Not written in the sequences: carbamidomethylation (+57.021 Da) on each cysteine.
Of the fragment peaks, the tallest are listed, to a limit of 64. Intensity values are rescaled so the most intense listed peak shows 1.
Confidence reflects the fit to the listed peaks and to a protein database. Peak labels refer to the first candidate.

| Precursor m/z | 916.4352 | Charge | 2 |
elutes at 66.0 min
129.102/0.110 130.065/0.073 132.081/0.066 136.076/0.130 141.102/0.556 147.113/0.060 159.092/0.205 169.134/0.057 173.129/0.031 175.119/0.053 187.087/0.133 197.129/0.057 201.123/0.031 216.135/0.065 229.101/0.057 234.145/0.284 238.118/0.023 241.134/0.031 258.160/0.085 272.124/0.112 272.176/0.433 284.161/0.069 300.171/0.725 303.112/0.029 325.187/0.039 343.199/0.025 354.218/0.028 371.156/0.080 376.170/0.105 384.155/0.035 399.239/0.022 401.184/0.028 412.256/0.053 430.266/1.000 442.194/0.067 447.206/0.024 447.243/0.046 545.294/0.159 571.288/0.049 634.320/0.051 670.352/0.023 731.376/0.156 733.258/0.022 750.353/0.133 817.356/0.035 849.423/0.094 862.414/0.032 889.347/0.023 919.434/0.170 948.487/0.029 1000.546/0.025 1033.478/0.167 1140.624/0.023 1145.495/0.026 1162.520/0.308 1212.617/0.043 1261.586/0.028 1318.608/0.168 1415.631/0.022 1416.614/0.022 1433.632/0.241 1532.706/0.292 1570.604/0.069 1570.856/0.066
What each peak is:
129.102,y1-H2O
147.113,y1
159.092,imm(W)
169.134,PV-CO internal
197.129,PV internal
216.135,y2-H2O
234.145,y2
272.124,VDG internal
272.176,a2
284.161,PVS internal
300.171,b2
303.112,NGM internal
399.239,b3
401.184,WVD internal
412.256,y4-H2O
430.266,y4
545.294,y5
571.288,b5
670.352,b6
731.376,y6
862.414,y7
919.434,y8
1033.478,y9
1145.495,y10-NH3
1162.520,y10
1261.586,y11
1318.608,y12
1415.631,y13-H2O
1416.614,y13-NH3
1433.632,y13
1532.706,y14
Candidate: IWVDGVENGMWDPVSK - firm
Modified residues: none | Chemical formula: C83H122N20O25S | Monoisotopic mass: 1830.8611 Da | Mass error: -2.8 ppm | Backbone bonds with an ion: 13 of 15 | Neutral mass: 1830.856 Da | Residues whose order the peaks leave open: I1-W2, P13-V14

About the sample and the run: Sample organism: Schistosoma mansoni. Conditions of this sample: material: esophageal fragment; time: adult, 45 days after mouse infection. Digestion: trypsin.